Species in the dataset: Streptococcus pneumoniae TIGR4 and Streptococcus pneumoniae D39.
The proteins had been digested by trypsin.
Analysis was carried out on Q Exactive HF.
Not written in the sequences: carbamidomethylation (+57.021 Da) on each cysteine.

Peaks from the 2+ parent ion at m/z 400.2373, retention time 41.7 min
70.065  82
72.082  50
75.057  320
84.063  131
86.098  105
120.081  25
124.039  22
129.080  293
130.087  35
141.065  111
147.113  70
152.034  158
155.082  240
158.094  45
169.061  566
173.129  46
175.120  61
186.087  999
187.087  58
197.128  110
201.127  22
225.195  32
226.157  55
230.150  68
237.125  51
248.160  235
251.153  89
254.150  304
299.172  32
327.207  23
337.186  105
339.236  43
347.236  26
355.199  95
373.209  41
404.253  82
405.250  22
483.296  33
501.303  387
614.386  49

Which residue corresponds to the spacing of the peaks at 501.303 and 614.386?
The residue mass of leucine or isoleucine (L/I) is 113.084, which matches the gap of 113.083.

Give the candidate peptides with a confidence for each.
GQIPGVTK - very high, 99%

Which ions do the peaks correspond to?
Imm-P = 70.065, Imm-V = 72.082, Imm-L/I = 86.098, y1-NH3 = 130.087, y1 = 147.113, int PG = 155.082, a2 = 158.094, b2-NH3 = 169.061, b2 = 186.087, y2-H2O = 230.150, y2 = 248.160, y5^2 = 251.153, int PGV = 254.150, b3 = 299.172, int PGVT = 355.199, y4 = 404.253, y5-H2O = 483.296, y5 = 501.303, y6 = 614.386

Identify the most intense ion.
m/z 186.087, ion b2, the first 2 residues (GQ), charge 1+.

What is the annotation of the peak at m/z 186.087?
Assignment for m/z 186.087: b2, i.e. the first 2 residues (GQ), charge 1+.

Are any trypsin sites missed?
The peptide contains none.

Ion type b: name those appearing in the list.
b2 and b3.